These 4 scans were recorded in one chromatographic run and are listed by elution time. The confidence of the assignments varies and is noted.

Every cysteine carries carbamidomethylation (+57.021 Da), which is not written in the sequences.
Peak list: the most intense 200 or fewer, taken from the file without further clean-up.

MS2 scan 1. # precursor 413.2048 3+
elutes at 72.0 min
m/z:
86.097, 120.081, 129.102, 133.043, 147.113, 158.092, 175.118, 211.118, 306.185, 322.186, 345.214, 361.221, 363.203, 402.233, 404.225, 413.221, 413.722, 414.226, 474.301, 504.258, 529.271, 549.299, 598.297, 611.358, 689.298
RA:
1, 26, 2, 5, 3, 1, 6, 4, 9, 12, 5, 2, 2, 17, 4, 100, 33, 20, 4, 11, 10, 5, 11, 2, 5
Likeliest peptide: SRGLDCFGPTK
Certainty: very strong
Peak identities: 147.113: y1, 345.214: y3, 402.233: y4, 549.299: y5, 529.271: b5, 689.298: b6, 129.102: y1-H2O, 86.097: Imm-L/I, 120.081: Imm-F, 133.043: Imm-C(cam)

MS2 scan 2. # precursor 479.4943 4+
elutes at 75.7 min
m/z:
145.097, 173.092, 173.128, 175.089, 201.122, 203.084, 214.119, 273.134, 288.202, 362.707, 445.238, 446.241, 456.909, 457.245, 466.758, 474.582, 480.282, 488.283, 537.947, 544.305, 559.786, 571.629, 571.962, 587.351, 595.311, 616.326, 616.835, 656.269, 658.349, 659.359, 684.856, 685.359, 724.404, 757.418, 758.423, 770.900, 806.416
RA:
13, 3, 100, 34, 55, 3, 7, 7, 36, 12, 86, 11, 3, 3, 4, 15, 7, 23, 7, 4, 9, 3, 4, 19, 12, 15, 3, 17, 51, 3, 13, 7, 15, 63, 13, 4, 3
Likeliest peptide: MATATAHLADHAHVAEIR
Certainty: very strong
Peak identities: 288.202: y2, 488.283: y4, 587.351: y5, 724.404: y6, 362.707: y6++, 466.758: y8++, 559.786: y10++, 616.326: y11++, 684.856: y12++, 456.909: y12+++, 770.900: y14++, 806.416: y15++, 537.947: y15+++, 571.629: y16+++, 595.311: y17+++, 203.084: b2, 175.089: a2, 457.245: y12+++ isotope, 571.962: y16+++ isotope, 685.359: y12++ isotope
Likely interfering peptide: SLVNVPGGSK, 2+, precursor 479.27. Ions: 201.122: b2, 445.238: y5, 544.305: y6, 658.349: y7, 757.418: y8

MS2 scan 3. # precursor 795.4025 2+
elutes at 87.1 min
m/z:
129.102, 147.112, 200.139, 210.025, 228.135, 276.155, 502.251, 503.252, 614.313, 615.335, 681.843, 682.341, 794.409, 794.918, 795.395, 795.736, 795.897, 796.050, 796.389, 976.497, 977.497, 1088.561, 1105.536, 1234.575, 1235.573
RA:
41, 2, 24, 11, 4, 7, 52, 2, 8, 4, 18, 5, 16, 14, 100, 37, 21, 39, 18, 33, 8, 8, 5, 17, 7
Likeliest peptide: NLKEEPTYLPEEK
Certainty: moderate
Lower-ranked matches: NLKEEPTYIPEEK [very weak]
Peak identities under the best match: 147.112: y1, 276.155: y2, 502.251: y4, 615.335: y5, 976.497: y8, 1105.536: y9, 1234.575: y10, 681.843: y11++, 228.135: b2, 614.313: b5, 1088.561: b9, 129.102: y1-H2O, 200.139: a2, 503.252: int(YLPE), 682.341: y11++ isotope, 977.497: y8 isotope, 1235.573: y10 isotope

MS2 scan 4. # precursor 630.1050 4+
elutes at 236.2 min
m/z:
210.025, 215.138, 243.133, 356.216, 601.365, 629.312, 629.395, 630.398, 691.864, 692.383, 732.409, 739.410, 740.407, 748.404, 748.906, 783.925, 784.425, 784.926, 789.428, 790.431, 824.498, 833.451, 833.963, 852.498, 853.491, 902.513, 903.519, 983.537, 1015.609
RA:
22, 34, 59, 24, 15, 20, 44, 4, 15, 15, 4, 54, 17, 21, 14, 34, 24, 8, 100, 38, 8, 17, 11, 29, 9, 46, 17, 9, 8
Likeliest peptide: RVLPSEGIVALDNGIYKIWFAR
Certainty: strong
Peak identities: 692.383: y5, 983.537: y7, 691.864: y11++, 748.404: y12++, 783.925: y13++, 833.451: y14++, 739.410: b7, 852.498: b8, 824.498: a8, 740.407: b7 isotope, 748.906: y12++ isotope, 784.425: y13++ isotope, 784.926: y13++ 2nd isotope

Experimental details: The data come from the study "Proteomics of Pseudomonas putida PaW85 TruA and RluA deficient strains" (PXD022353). The biological material was derived from Pseudomonas putida KT2440. The sample: strain: PaW85 (KT2440 isogenic); material: whole cells; genotype: rluA deletion; medium: M9 glucose + casamino acids; time: mid-log phase. The protease used was trypsin. Acquisition instrument: LTQ Orbitrap XL.